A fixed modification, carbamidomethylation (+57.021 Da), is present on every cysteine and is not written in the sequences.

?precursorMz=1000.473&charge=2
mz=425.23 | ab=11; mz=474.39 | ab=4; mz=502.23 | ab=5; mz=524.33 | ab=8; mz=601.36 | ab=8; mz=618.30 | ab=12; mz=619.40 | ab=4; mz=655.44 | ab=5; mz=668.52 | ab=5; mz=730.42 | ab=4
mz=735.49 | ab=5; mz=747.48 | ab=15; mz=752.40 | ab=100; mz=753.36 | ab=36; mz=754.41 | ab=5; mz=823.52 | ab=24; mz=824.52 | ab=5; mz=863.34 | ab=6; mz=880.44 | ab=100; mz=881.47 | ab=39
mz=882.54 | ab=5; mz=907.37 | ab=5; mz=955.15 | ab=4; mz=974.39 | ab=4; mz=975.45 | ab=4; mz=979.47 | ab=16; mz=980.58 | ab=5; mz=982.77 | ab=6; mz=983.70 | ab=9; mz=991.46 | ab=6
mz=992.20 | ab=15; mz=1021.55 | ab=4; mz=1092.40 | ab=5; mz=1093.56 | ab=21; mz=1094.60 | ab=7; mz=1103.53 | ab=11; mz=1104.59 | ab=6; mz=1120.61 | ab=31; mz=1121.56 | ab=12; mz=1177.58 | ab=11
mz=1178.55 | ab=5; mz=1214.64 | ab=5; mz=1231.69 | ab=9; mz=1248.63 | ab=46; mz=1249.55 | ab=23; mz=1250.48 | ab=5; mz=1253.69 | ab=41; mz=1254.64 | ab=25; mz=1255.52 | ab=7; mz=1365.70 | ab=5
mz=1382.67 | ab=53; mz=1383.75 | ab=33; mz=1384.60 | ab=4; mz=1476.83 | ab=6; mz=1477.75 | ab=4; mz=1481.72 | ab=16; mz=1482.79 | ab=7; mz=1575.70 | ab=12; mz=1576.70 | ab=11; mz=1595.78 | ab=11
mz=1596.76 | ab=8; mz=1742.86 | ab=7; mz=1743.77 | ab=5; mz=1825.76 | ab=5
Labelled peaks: 425.23 is y3 | 524.33 is y4 | 655.44 is y5 | 752.40 is y6 | 823.52 is y7 | 880.44 is y8 | 979.47 is y9 | 1093.56 is y10 | 1253.69 is y11 | 1382.67 is y12 | 1481.72 is y13 | 1595.78 is y14 | 1742.86 is y15 | 618.30 is b5 | 747.48 is b6 | 907.37 is b7 | 1021.55 is b8 | 1120.61 is b9 | 1177.58 is b10 | 1248.63 is b11 | 1476.83 is b13 | 1575.70 is b14 | 1825.76 is b16 | 735.49 is y6-17 | 1365.70 is y12-17 | 502.23 is b4-17 | 601.36 is b5-17 | 730.42 is b6-17 | 1103.53 is b9-17 | 1231.69 is b11-17 | 991.46 is precursor-18^2 | 619.40 is b5 13C | 753.36 is y6 13C | 824.52 is y7 13C | 881.47 is y8 13C | 980.58 is y9 13C | 1094.60 is y10 13C | 1104.59 is b9-17 13C | 1121.56 is b9 13C | 1178.55 is b10 13C | 1249.55 is b11 13C | 1254.64 is y11 13C | 1383.75 is y12 13C | 1477.75 is b13 13C | 1482.79 is y13 13C | 1576.70 is b14 13C | 1596.76 is y14 13C | 1743.77 is y15 13C
Rank 1: KEFNVECNVGAPMVSYR
How sure: near certain, 99%
PTMs: only the fixed ones | Formula: C86H134N24O27S2 | Monoisotopic mass: 1998.9292 Da | Bonds covered: 14 of 16 | Protein match: Elongation factor G (fusA, A6QEJ9) | Position in protein: 467-483 | Residues the ladder does not order: K1-E2, S15-Y16

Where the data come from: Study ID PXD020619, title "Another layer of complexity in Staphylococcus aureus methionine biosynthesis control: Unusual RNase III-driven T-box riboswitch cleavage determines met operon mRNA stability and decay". Sample source (organism): Staphylococcus aureus subsp. aureus str. Newman. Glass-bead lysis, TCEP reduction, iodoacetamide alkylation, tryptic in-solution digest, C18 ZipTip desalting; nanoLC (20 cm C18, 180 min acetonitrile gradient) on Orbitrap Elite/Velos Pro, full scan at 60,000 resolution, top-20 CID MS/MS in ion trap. Experimental condition: strain: Newman; material: cells; medium: chemically defined medium without methionine; treatment: methionine addition after methionine deprivation; dose: 10 mM methionine; time: 240 min after methionine addition; method: Orbitrap Elite, label-free. Enzyme used for proteolysis: trypsin. These are CID spectra. The fragment scans are low resolution (about ±0.5 m/z).